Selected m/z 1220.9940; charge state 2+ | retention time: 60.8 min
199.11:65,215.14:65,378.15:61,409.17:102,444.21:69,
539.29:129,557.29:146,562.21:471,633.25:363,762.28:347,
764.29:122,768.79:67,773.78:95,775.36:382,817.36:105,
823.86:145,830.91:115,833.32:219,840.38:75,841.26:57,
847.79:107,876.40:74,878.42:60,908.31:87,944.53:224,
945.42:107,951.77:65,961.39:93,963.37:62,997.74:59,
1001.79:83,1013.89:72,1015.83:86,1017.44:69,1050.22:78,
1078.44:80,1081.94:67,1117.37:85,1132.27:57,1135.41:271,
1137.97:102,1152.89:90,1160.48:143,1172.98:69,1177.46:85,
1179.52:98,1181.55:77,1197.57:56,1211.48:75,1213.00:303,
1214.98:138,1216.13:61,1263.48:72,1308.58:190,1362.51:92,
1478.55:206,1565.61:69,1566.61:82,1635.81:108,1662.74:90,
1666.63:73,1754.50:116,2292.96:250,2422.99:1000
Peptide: DNLTLW[Dioxidation]TSDTQGDEAEAGEGGEN (40%); alternatively something unlisted (60%)
Precursor neutral mass: 2439.973 Da
Ion assignments: 444.21 [b4] | 539.29 [b5-18] | 557.29 [b5] | 562.21 [y6] | 633.25 [y7] | 762.28 [y8] | 775.36 [b6] | 833.32 [y9] | 876.40 [b7] | 945.42 [b8-18] | 1179.52 [b10] | 1478.55 [y15] | 1565.61 [y16] | 1566.61 [y16 iso1] | 1666.63 [y17]

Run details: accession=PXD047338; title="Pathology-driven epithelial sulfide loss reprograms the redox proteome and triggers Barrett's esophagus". The sample analysed here came from Homo sapiens. Sample conditions: material: esophageal biopsy. Peptides were produced with trypsin as the protease. Source instrument: timsTOF Pro 2.